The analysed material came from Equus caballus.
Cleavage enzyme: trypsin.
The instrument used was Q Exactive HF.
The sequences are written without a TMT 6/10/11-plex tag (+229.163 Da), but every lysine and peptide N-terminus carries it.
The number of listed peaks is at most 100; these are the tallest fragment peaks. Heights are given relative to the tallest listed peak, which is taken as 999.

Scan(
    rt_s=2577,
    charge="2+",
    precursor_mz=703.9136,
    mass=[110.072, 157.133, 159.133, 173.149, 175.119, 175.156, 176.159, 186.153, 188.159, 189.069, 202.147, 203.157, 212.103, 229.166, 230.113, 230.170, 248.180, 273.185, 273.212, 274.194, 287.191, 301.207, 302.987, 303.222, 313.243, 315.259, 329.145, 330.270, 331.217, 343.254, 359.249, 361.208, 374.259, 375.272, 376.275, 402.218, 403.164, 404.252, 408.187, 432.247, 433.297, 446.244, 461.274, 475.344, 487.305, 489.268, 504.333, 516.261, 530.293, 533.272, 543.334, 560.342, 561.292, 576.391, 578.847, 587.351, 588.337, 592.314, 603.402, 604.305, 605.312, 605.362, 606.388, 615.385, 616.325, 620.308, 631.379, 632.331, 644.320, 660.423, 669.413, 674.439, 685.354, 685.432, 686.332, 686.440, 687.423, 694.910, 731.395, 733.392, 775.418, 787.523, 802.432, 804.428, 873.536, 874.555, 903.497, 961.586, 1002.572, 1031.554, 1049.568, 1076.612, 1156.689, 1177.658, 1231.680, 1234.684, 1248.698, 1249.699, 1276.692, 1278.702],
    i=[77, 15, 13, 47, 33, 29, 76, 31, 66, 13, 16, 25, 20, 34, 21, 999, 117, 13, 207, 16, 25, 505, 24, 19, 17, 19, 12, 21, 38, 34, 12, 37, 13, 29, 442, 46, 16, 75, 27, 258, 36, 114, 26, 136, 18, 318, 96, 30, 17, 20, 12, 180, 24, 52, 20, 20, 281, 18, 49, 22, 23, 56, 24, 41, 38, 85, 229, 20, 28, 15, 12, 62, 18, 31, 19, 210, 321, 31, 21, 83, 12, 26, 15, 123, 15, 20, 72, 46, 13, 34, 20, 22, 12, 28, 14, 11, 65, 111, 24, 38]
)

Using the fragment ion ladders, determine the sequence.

Given a precursor m/z of 703.9136 and a charge of 2+, the neutral mass equals 1405.813 Da.

y ladder as read from the C-terminus, with water plus a proton (19.018) as the base:
y1 376.275: +357.257 = K(+229.16)
y2 504.333: +128.058 = Q
y3 603.402: +99.069 = V
y4 674.439: +71.037 = A
y5 787.523: +113.084 = L/I
y6 874.555: +87.032 = S
y7 961.586: +87.031 = S
y8 1076.612: +115.026 = D
How far from the last y ion to MH+? 330.21 = T with the terminal +229.16

b ladder, starting at 1.007 for a proton, read from the N-terminus:
b1 331.217: +330.210 = T with the terminal +229.16
b2 446.244: +115.027 = D
b3 533.272: +87.028 = S
b4 620.308: +87.036 = S
b5 733.392: +113.084 = L/I
b6 804.428: +71.036 = A
b7 903.497: +99.069 = V
b8 1031.554: +128.057 = Q
Last b ion to MH+ minus water: 357.26 = K(+229.16)

Matched peptide: TDSSIAVQK. Calculated mass: 1405.818 Da. The masses do not tell L from I, so that choice is not read from the ladders.

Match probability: 99%
Fragment assignments:
cleaved tag	230.170
y1	376.275
b6	804.428
b2	446.244
y2	504.333
b4	620.308
b5	733.392
b7	903.497
y4	674.439
y3	603.402
y7	961.586
b1	331.217
b8	1031.554
p-H2O(2+)	694.910
y5	787.523
y8	1076.612
b3	533.272
y6	874.555
a1	303.222
y2-NH3	487.305
a4	592.314
y8-NH3(2+)	530.293
y1-NH3	359.249